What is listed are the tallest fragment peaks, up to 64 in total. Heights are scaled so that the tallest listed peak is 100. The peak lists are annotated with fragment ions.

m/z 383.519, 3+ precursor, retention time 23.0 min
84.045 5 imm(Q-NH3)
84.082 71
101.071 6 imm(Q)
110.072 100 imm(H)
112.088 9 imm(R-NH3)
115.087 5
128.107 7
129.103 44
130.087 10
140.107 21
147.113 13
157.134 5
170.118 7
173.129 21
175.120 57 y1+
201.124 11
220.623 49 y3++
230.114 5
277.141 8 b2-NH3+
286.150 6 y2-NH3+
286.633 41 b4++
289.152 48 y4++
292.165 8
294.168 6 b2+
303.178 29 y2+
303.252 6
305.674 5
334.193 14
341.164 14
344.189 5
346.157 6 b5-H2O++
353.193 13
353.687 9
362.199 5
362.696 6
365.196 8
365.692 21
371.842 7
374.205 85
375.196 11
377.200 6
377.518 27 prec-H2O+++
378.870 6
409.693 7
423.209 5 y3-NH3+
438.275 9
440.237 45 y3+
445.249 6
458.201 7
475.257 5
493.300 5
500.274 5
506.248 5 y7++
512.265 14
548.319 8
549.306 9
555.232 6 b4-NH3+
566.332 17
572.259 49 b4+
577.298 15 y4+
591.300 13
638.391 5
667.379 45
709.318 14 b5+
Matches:
* HRYDHHQR: 99%
PTMs: none | Chemical formula: C48H69N21O13 | Theoretical neutral mass: 1147.5384 Da | Explained intensity: 47% | Bond coverage: 6 of 7 | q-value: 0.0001 | Source protein: MYG1 exonuclease (MYG1, Q9HB07) | Residues: 103-110 | Taxon: Homo sapiens | Precursor neutral mass: 1147.535 Da | Residues whose order the peaks leave open: Y3-D4

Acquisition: The biological material was derived from Homo sapiens. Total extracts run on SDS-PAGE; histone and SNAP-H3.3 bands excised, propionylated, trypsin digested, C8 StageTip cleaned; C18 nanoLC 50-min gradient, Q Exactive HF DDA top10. Proteins were cut into peptides with trypsin. Peptides were fragmented with HCD and the spectra were recorded on Q Exactive HF.